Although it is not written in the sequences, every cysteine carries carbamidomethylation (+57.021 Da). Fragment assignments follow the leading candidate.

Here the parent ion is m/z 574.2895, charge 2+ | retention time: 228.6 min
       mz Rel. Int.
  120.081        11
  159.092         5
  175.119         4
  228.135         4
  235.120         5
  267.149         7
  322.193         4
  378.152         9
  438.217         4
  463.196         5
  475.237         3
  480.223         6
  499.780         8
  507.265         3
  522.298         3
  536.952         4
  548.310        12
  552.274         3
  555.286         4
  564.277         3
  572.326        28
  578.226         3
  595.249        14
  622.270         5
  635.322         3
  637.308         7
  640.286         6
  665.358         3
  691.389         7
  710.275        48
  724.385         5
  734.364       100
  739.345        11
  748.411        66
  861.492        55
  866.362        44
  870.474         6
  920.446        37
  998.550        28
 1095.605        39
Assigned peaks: 175.119 y1 +R, 322.193 y2 +F, 637.308 y4 +WE, 734.364 y5 +P, 920.446 y6 +W, 228.135 b2 +LN, 463.196 internal WEF, 120.081 immonium F, 159.092 immonium W
Best candidate: LNWPWEFR (near certain)
Elemental formula: C57H74N14O12 | Theoretical neutral mass: 1146.5611 Da | Bond coverage: 5 of 7 | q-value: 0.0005 | From protein: Bacterial alpha-2-macroglobulin MG10 domain-containing protein (BN1205_038390, B9QNR2)
Likely co-fragmented peptide: FFTDLPHIGALGFQR, 3+, precursor 573.64. Ions: 691.389 y6, 748.411 y7, 861.492 y8, 998.550 y9, 1095.605 y10

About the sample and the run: The study's record names Homo sapiens and Toxoplasma gondii RH. Infected human fibroblasts were lysed in cell lysis buffer. Proteins were stacked on a NuPAGE gel and digested in-gel with trypsin. NanoLC-MS/MS used a 200 cm µPAC column, a 360-min gradient and a Q Exactive HF. Sample details: strain: RH AP2XII-1 mAID / AP2XI-2 mAID; material: infected human foreskin fibroblast cells; genotype: AP2XII-1 and AP2XI-2 conditional double knockdown (auxin-inducible degron); treatment: indole-3-acetic acid (AP2 depletion); time: 48 h; medium: DMEM with 10% fetal bovine serum. Protease for the digest: trypsin. Mass spectrometer used: Q Exactive HF.